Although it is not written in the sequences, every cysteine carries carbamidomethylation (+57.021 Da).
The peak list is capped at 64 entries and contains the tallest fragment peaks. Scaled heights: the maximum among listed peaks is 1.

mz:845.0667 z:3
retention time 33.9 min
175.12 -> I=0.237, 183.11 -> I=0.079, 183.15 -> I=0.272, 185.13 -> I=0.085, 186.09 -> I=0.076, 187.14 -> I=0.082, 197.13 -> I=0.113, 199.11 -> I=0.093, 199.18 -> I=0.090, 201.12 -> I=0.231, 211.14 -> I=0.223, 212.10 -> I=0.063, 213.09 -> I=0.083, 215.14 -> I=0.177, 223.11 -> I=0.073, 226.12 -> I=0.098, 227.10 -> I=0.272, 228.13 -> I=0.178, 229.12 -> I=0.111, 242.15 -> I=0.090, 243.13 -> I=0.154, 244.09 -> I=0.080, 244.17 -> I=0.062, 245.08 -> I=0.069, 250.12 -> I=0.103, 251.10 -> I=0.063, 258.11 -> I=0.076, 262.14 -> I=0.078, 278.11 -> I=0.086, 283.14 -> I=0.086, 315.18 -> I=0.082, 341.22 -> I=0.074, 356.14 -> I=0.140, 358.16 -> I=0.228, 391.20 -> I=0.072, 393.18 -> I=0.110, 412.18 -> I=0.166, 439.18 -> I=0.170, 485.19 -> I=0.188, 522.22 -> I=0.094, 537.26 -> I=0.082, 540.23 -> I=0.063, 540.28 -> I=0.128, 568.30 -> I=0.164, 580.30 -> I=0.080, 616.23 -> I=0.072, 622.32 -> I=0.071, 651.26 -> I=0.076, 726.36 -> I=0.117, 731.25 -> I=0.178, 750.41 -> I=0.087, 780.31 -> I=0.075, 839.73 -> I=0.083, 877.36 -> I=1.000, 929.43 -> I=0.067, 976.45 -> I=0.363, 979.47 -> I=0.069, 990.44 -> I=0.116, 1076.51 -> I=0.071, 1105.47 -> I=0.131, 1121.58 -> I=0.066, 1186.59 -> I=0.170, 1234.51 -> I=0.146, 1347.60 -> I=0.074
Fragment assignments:
262.14 y2 +DK
393.18 y3 +M
522.22 y4 +E
651.26 y5 +E
780.31 y6 +E
877.36 y7 +P
439.18 y7^2
990.44 y8 +I
1105.47 y9 +D
1234.51 y10 +E
1347.60 y11 +I
251.10 b2 +YS
283.14 b4^2 +WK
976.45 b9
537.26 b10^2 +P
1186.59 b11 +I
223.11 a2
186.09 GGA internal
226.12 GAP internal
244.09 EGG internal
356.14 PEE internal
358.16 IED internal
412.18 PEGGA internal
485.19 PEEE internal
568.30 PIIED internal
616.23 PEEEM internal
731.25 PEEEMD internal
Proposed sequence: YSWKPEGGAPIIEDIPEEEMDK, firm
Calculated monoisotopic mass: 2532.1730 Da | Intensity explained: 51% | Order not shown by the fragments: Y1-S2, W3-K4, P5-A9, D21-K22

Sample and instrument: For digestion, trypsin was used. Run on Q Exactive, fragmented with HCD.